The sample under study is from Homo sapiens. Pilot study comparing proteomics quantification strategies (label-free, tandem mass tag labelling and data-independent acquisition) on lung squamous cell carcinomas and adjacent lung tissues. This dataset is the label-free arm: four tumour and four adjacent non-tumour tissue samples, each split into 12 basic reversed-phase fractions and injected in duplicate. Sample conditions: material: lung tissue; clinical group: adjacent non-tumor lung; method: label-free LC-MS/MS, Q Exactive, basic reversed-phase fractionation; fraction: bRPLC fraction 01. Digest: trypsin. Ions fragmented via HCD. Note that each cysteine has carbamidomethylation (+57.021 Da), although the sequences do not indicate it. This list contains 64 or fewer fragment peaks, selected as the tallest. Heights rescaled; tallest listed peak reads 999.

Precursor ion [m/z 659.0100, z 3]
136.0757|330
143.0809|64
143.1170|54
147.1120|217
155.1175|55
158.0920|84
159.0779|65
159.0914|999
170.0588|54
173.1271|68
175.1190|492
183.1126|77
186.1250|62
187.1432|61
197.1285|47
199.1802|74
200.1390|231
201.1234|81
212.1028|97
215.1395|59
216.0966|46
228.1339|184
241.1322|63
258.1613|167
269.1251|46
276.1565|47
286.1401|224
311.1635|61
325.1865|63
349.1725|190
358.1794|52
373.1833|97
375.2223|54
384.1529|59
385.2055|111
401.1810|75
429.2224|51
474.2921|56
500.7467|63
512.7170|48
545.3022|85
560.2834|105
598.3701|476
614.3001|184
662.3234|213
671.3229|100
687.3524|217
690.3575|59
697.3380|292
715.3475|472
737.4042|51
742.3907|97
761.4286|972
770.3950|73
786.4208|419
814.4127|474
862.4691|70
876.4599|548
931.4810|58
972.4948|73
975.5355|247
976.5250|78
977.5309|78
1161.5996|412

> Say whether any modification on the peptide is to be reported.
No modifications to list.

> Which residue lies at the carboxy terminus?
Arginine [R].

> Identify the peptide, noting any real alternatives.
{"TRGNANTVWVDYPNIVR": "99%"}

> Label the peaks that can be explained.
136.0757 [immonium Y]; 158.0920 [b3^2]; 159.0914 [immonium W]; 173.1271 [internal TV-CO]; 175.1190 [y1]; 183.1126 [internal TV-H2O]; 200.1390 [internal NI-CO]; 201.1234 [internal TV]; 212.1028 [internal PN]; 216.0966 [internal NT]; 228.1339 [internal NI]; 241.1322 [b2-NH3]; 325.1865 [internal PNI]; 349.1725 [b7-H2O^2]; 358.1794 [b7^2]; 401.1810 [internal WVD]; 429.2224 [b4]; 500.7467 [b9^2]; 598.3701 [y5]; 614.3001 [b6]; 687.3524 [a7]; 697.3380 [b7-H2O]; 715.3475 [b7]; 761.4286 [y6]; 786.4208 [a8]; 814.4127 [b8]; 876.4599 [y7]; 975.5355 [y8]; 1161.5996 [y9]

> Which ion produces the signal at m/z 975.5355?
The m/z 975.5355 peak is y8, meaning the last 8 residues (VDYPNIVR), charge 1+.

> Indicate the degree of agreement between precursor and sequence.
A theoretical m/z of 659.0097 puts the error at +0.5 ppm.

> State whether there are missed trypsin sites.
missed=1; after R2.